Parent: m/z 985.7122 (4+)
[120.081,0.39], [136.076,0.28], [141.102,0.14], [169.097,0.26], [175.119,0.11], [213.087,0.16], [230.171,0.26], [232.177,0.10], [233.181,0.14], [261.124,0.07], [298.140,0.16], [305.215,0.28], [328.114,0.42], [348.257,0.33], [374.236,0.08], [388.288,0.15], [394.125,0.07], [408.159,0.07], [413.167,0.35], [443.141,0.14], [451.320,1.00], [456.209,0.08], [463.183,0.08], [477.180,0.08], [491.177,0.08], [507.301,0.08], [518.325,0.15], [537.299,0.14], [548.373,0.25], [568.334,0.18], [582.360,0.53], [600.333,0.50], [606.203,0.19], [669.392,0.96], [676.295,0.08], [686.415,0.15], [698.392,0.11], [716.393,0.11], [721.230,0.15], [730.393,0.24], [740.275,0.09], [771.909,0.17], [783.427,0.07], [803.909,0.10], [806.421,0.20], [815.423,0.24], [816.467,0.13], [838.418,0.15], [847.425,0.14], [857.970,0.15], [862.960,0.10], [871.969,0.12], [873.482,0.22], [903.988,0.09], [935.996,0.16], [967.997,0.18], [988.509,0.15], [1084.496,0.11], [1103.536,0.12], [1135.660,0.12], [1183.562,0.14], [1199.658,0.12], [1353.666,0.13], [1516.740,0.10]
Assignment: (tmtpro)-M(ox)EK(tmtpro)GEPYM(ox)SIQPAEDPDDYDDGFSMK(tmtpro) (confident)
Modified residues: a TMTpro tag on the N-terminus, oxidation on M1, a TMTpro tag on K3, oxidation on M8 and a TMTpro tag on K26
Molecular formula: C152[13C]21H262N32[15N]6O59S3
Precursor error: -4.1 ppm
Explained intensity: 64%
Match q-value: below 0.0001
Protein: SWI/SNF-related matrix-associated actin-dependent regulator of chromatin subfamily E member 1 (SMARCE1, Q969G3)
Order not fixed by the main ion series: M1-K3, G4-E5, P6-Y7, I10-Q11, P12-Y19
Fragment assignments: 451.320 -> y(1) | 582.360 -> y(2) | 669.392 -> y(3) | 816.467 -> y(4) | 873.482 -> y(5) | 988.509 -> y(6) | 1103.536 -> y(7) | 507.301 -> b(3)++ | 1199.658 -> b(5) | 600.333 -> b(5)++ | 730.393 -> b(7)++ | 803.909 -> b(8)++ | 847.425 -> b(9)++ | 967.997 -> b(11)++ | 1135.660 -> b(5)-CH4SO | 838.418 -> b(9)-H2O++ | 141.102 -> int. PA-CO | 169.097 -> int. PA | 213.087 -> int. DP | 261.124 -> int. PY | 298.140 -> int. PAE | 328.114 -> int. DPD | 394.125 -> int. DDY | 408.159 -> int. PYM(ox) | 413.167 -> int. PAED | 443.141 -> int. DPDD | 491.177 -> int. PDDY | 606.203 -> int. PDDYD | 721.230 -> int. PDDYDD | 120.081 -> imm(F) | 136.076 -> imm(Y) | 305.215 -> tag ion

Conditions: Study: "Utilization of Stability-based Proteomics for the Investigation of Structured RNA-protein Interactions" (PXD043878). The biological material was derived from Homo sapiens. The sample: strain: LNCaP; material: nuclear lysate. Digestion was done with trypsin. Precursors were fragmented using HCD; instrument: Orbitrap Exploris 480.